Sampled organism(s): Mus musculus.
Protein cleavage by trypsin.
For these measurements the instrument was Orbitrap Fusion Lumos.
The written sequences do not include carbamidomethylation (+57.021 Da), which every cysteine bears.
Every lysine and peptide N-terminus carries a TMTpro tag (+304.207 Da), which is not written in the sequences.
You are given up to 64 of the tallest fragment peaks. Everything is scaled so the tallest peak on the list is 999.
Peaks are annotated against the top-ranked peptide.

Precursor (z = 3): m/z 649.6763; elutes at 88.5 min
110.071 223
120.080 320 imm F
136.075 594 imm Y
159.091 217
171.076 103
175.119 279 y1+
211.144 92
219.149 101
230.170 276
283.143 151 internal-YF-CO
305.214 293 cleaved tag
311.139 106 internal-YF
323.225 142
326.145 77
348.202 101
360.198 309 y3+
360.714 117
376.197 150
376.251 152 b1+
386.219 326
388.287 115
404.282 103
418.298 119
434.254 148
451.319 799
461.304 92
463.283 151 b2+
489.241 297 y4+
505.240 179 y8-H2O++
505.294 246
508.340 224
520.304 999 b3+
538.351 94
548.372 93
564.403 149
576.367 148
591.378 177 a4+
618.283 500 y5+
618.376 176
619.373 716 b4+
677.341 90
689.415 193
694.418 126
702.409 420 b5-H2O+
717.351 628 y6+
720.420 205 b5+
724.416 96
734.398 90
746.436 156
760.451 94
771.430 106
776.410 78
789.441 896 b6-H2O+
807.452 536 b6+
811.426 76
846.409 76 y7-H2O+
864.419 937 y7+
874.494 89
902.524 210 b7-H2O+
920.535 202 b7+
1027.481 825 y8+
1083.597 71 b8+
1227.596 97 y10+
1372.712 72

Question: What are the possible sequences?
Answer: ASGVTSLYFVEEGQR [99%]

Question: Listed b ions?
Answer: b1, b2, b3, b4, b5, b6, b7 and b8.

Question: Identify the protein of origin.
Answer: tRNA (uracil-5-)-methyltransferase homolog A (Trmt2a, Q8BNV1), residues 350 to 364.

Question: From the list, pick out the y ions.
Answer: y1, y3, y4, y5, y6, y7, y8 and y10.